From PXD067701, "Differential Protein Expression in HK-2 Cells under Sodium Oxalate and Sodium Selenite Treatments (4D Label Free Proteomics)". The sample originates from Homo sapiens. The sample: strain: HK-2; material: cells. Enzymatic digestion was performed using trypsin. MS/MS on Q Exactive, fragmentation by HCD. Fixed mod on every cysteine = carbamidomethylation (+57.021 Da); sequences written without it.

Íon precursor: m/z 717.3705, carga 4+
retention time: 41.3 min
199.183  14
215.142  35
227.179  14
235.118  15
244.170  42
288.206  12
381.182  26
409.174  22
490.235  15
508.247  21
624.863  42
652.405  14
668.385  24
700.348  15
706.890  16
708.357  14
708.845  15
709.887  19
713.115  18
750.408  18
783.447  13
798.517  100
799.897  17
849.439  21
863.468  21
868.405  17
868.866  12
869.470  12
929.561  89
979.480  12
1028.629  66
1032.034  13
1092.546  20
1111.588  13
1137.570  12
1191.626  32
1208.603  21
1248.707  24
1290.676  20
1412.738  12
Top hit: ELESAHHPFTAPHPSDIHLLYTEPK
Assignment confidence: 60%
Precursor neutral mass: 2865.453 Da
Identified fragments: 244.170 is y2, 750.408 is y6, 1412.738 is y12, 1032.034 is y18++, 868.405 is b16-H2O++, 215.142 is a2, 713.115 is precursor-NH3++++